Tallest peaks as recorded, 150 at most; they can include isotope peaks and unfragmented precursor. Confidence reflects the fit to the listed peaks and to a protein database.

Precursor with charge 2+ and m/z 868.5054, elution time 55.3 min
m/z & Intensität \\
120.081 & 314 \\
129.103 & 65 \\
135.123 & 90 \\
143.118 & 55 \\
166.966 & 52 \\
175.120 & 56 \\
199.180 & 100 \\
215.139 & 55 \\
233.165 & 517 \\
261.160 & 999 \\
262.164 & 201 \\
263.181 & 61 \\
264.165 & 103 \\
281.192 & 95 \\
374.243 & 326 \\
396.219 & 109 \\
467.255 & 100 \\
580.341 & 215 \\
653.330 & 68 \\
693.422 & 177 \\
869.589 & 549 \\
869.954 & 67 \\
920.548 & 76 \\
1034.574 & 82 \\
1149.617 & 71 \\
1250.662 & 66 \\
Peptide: IFLLTNNNLLLADQK[Label:13C(6)] 0.99
Chemical formula: C73[13C]6H132N20O23
Calculated mass: 1734.9975 Da
Precursor mass error: -0.7 ppm
Matched intensity: 74%
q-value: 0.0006
Protein: Unconventional myosin-Ib (Myo1b, P46735)
Protein positions: 978-992
Precursor neutral mass: 1734.996 Da
Stretches of unproven order: I1-F2, L4-N7, N8-L9, Q14-K15
Fragment assignments: 281.19 -> y2 | 396.22 -> y3 | 467.26 -> y4 | 580.34 -> y5 | 693.42 -> y6 | 920.55 -> y8 | 261.16 -> b2 | 374.24 -> b3 | 135.12 -> y1-H2O | 263.18 -> y2-H2O | 264.17 -> y2-NH3 | 233.17 -> a2 | 215.14 -> int. LT | 120.08 -> imm. F | 262.16 -> b2 M+1

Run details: The sample was sourced from Mus musculus. The study asks whether TET1 has catalytic activity-independent functions at bivalent genes in mouse embryonic stem cells by mapping its protein interactome. FLAG-tagged TET1 immunoprecipitates were compared with empty-vector immunoprecipitates by SILAC, in two label-swapped biological replicates. Recorded for this sample: material: embryonic stem cells; silac mix: Tet1 FLAG IP (light) vs empty vector IP (heavy). Digest: trypsin. Instrument used: LTQ Orbitrap Velos. Fragmentation used: HCD.